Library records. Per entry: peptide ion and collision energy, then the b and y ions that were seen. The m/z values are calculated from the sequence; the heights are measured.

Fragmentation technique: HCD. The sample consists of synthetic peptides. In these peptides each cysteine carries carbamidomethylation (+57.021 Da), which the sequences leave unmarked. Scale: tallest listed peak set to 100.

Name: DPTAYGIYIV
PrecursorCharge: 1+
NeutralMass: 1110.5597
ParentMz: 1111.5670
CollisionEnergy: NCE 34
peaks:
(213.087,6) "b2"
(231.170,8) "y2"
(314.135,18) "b3"
(385.172,43) "b4"
(548.235,24) "b5"
(605.257,100) "b6"
(718.341,62) "b7"
(881.404,18) "b8"
//

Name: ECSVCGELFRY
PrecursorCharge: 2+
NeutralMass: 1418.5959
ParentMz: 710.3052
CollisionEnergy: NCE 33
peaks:
(182.081,3) "y1"
(290.081,14) "b2"
(338.182,10) "y2"
(377.113,7) "b3"
(472.718,3) "y7(2+)"
(476.181,2) "b4"
(485.251,12) "y3"
(598.335,21) "y4"
(727.377,8) "y5"
(784.399,52) "y6"
(944.429,100) "y7"
(1043.498,23) "y8"
(1130.530,50) "y9"
//

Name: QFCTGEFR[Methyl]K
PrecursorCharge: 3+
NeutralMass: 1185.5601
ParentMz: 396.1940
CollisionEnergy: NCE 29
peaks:
(147.113,9) "y1"
(232.653,23) "y3(2+)"
(276.134,7) "b2"
(297.174,5) "y4(2+)"
(317.230,12) "y2"
(325.685,58) "y5(2+)"
(376.208,71) "y6(2+)"
(456.224,71) "y7(2+)"
(464.298,81) "y3"
(520.735,9) "b8(2+)"
(529.758,9) "y8(2+)"
(593.341,37) "y4"
(650.362,100) "y5"
(751.410,36) "y6"
(911.440,5) "y7"
//

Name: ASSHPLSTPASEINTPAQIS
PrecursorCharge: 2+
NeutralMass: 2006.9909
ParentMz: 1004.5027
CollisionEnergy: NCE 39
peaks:
(106.050,17) "y1"
(110.071,49) "immonium H"
(219.134,7) "y2"
(347.193,7) "y3"
(383.167,100) "b4"
(475.241,5) "b10(2+)"
(480.220,22) "b5"
(515.282,24) "y5"
(518.757,2) "b11(2+)"
(583.278,7) "b12(2+)"
(593.304,51) "b6"
(616.330,5) "y6"
(680.336,24) "b7"
(747.365,7) "b15(2+)"
(781.384,51) "b8"
(878.437,5) "b9"
(949.474,24) "b10"
(1036.506,12) "b11"
(1165.548,44) "b12"
(1278.632,15) "b13"
(1392.675,10) "b14"
(1493.723,5) "b15"
//

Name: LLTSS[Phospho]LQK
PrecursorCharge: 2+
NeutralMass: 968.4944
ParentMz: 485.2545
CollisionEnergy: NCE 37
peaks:
(147.113,100) "y1"
(227.175,58) "b2"
(275.171,37) "y2"
(388.255,54) "y3"
(743.333,19) "y6"
//

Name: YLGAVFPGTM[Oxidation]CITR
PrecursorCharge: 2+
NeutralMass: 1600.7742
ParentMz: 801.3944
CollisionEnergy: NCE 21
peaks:
(175.119,2) "y1"
(276.167,2) "y2"
(277.155,7) "b2"
(334.176,8) "b3"
(405.213,20) "b4"
(476.223,9) "y8(2+)"
(504.282,32) "b5"
(549.281,1) "y4"
(549.757,14) "y9(2+)"
(599.291,1) "y10(2+)"
(634.810,1) "y11(2+)"
(651.350,38) "b6"
(663.321,11) "y12(2+)"
(696.317,2) "y5"
(719.863,2) "y13(2+)"
(748.403,2) "b7"
(797.364,2) "y6"
(854.386,5) "y7"
(951.439,100) "y8"
(1098.507,59) "y9"
(1197.575,15) "y10"
(1268.613,1) "y11"
(1325.634,8) "y12"
(1326.622,5) "b12"
//